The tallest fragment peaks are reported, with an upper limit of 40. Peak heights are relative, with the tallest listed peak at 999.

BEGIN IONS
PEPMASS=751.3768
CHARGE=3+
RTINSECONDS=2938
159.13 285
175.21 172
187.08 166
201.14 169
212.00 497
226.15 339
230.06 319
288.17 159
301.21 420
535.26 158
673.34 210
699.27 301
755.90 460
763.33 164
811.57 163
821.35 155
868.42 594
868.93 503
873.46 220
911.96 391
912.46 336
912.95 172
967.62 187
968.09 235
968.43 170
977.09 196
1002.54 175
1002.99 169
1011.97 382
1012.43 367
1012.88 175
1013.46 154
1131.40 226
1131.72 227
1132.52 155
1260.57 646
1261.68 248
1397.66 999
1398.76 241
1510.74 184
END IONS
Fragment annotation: {"y11": 1397.66, "y10": 1260.57, "y14^2": 868.42, "b2-H2O": 212.00, "y12^2": 755.90, "b3": 301.21, "y15^2": 911.96, "y17^2": 1011.97, "b2": 230.06, "y11^2": 699.27, "y10 M+1": 1261.68, "y11 M+1": 1398.76, "y9": 1131.40, "y7": 873.46, "y5": 673.34, "y16-H2O^2": 967.62, "y12": 1510.74, "y8": 1002.54, "y1": 175.21, "y17-H2O^2": 1002.99, "y2": 288.17}
Shortlist:
1) (carb)-SVAESPQLHEEESLKEQLR	strong
PTMs: carbamylation on the N-terminus | Molecular formula: C94H154N28O36 | Error: +0.2 ppm | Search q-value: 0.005 | Order not fixed by the main ion series: S1-V2, P6-Q7, S13-L14, K15-Q17

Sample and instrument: The proteins underwent trypsin digestion. Peptide fragmentation: HCD. The fragment scans are low resolution (about ±0.5 m/z).